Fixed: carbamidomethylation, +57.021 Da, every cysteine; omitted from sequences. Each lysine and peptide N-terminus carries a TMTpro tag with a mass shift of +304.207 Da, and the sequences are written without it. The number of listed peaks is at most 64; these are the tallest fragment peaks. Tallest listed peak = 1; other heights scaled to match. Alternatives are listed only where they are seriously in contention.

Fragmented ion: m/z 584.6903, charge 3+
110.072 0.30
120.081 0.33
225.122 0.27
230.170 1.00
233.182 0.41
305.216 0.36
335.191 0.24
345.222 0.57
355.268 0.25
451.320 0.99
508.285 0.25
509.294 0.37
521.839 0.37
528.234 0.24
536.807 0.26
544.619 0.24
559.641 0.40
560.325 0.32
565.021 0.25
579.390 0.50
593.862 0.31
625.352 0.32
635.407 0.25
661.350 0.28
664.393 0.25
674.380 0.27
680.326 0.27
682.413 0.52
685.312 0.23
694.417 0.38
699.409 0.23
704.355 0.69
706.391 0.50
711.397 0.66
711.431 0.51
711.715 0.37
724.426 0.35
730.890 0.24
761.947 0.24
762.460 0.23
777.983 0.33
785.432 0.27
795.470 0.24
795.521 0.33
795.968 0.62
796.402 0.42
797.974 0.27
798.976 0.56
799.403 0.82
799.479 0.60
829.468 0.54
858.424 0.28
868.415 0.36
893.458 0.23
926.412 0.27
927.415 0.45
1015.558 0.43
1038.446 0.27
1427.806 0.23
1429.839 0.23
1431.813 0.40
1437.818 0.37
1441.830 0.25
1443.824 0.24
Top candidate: KWFSGSK
Estimated confidence: 90%
Other candidates: none in contention
PTMs: only the fixed ones
Calculated mass: 1751.0552 Da
Error: -3.5 ppm
Bonds covered: 4 of 6
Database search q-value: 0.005
Protein: Trafficking protein particle complex subunit 8 (TRAPPC8, Q9Y2L5)
Residues: 391-397
Taxon: Homo sapiens
Stretches of unproven order: S4-S6
Fragment assignments:
120.081	imm. F
305.216	cleaved tag
451.320	y1+
508.285	y6++
664.393	y4-H2O+
682.413	y4+
829.468	y5+
1015.558	y6+

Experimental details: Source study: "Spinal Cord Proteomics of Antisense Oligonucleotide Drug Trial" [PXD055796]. The material is from Homo sapiens. Sample details: run type: fraction series; material: spinal cord tissue; extract: high-pH reversed-phase peptide fraction; fraction: 54. The protease used was trypsin. Acquisition: HCD on Orbitrap Astral.